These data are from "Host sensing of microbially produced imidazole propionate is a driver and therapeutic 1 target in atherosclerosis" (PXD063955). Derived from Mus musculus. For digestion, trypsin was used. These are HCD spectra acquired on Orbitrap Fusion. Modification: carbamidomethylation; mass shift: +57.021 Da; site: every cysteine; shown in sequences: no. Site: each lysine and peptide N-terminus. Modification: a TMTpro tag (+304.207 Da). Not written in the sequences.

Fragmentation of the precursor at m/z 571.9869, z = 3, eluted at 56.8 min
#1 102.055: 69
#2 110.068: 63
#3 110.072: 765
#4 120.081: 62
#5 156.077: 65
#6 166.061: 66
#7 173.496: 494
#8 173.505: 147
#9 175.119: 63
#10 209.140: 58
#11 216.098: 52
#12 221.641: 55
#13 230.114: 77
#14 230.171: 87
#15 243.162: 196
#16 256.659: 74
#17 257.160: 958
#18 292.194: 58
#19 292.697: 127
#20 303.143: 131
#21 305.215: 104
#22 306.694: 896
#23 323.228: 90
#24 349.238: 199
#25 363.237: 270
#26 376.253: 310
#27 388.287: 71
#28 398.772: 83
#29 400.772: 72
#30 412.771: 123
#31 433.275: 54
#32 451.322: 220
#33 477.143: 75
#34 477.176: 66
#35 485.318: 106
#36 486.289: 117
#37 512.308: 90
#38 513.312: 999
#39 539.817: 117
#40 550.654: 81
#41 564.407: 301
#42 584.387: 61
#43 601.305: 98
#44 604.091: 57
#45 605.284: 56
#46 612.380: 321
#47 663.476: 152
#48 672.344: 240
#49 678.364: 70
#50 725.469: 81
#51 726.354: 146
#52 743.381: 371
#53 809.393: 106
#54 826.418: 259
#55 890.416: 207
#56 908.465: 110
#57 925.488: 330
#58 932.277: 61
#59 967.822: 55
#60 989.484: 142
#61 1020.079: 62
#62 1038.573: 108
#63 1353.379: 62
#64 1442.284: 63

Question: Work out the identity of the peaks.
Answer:
- y2, 230.114
- y5, 601.305
- y6, 672.344
- y7, 743.381
- y8, 890.416
- y9, 989.484
- b1, 376.253
- b2, 513.312
- b2^2, 257.160
- b3, 612.380
- b3^2, 306.694
- b4, 725.469
- b4^2, 363.237
- b5^2, 412.771
- b6^2, 486.289
- y7-NH3, 726.354
- y8-CH4SO, 826.418
- y9-CH4SO, 925.488
- y10-CH4SO, 1038.573
- a2, 485.318
- a3, 584.387
- precursor-CH4SO^3, 550.654
- int TN, 216.098
- Imm-H, 110.072
- intact tag, 305.215

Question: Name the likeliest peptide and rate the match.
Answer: AHVIVM(+15.99)AATNRPN - 0.99

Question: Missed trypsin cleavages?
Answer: No.